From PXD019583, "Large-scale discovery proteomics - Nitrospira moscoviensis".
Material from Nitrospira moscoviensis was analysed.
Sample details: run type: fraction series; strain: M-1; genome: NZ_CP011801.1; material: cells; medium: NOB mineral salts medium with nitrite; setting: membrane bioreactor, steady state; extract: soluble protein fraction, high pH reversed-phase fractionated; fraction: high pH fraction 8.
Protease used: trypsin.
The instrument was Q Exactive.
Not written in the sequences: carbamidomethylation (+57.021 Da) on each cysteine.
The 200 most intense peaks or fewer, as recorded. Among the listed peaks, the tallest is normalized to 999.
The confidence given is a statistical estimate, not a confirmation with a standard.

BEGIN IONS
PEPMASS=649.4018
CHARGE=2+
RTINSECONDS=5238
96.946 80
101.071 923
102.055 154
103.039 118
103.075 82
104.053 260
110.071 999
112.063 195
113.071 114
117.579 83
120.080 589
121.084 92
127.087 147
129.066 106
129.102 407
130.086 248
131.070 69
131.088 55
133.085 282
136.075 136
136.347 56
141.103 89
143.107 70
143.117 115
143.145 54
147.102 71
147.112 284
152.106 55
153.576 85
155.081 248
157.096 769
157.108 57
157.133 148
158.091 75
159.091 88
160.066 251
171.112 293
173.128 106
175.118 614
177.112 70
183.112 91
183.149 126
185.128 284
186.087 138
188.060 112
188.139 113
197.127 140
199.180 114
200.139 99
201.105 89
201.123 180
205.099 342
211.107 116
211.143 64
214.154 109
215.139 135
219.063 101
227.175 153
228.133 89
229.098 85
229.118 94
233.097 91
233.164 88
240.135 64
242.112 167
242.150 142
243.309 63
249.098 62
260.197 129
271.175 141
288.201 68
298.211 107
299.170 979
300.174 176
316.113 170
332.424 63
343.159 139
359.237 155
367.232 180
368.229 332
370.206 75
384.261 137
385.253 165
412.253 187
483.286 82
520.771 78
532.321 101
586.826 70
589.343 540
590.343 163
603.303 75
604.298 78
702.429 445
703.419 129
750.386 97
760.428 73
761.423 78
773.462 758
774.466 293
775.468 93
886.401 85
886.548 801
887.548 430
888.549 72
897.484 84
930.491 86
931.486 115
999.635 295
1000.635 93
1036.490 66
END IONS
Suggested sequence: LGQIIALGFPLR
Confidence: 99%
Chemical formula: C62H104N16O14
Mass error: -2.1 ppm
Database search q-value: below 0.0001
Protein: Putative Aminomethyltransferase, glycine cleavage system T protein (NITMOv2_0944, A0A0K2G8U3)
Protein's organism: Nitrospira moscoviensis
Measured neutral mass: 1296.789 Da
Order taken from the database: L1-G2
Fragment assignments: 175.118: y1, 288.201: y2, 385.253: y3, 532.321: y4, 589.343: y5, 702.429: y6, 773.462: y7, 886.548: y8, 999.635: y9, 171.112: b2, 299.170: b3, 412.253: b4, 157.108: y1-H2O, 158.091: y1-NH3, 368.229: y3-NH3, 143.117: a2, 271.175: a3, 384.261: a4, 242.150: ALG internal, 298.211: IIA internal, 101.071: Q immonium, 120.080: F immonium, 121.084: F immonium M+1, 300.174: b3 M+1, 590.343: y5 M+1, 774.466: y7 M+1, 775.468: y7 M+2, 887.548: y8 M+1, 888.549: y8 M+2, 1000.635: y9 M+1